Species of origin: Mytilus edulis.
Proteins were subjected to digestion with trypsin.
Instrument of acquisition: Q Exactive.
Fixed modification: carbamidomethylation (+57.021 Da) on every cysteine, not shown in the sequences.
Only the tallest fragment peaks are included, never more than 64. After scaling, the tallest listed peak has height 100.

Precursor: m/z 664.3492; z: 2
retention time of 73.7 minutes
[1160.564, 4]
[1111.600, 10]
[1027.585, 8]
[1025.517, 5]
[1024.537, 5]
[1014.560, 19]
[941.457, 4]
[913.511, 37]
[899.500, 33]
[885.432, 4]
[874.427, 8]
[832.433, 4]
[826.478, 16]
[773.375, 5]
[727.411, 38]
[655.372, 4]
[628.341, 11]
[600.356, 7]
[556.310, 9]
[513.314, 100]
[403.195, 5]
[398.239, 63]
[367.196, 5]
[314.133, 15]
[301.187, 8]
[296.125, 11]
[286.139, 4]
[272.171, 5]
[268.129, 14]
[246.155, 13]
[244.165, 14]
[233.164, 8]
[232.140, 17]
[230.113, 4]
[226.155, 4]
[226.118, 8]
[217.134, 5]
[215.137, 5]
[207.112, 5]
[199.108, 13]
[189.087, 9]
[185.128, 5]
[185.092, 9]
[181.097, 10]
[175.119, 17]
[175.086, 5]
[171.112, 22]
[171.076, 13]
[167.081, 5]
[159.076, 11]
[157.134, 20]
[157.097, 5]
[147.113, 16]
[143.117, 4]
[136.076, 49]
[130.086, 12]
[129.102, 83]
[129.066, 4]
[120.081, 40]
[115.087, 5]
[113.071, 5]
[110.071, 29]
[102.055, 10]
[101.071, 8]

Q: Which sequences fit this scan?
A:
1. TDPTSVVDPQLR 0.99

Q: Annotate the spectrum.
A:
ion	m/z
y1	175.119
y4	513.314
y5	628.341
y6	727.411
y7	826.478
y8	913.511
y9	1014.560
y10	1111.600
y10++	556.310
b3	314.133
b3-H2O	296.125
a2	189.087
a3	286.139
immonium Q	101.071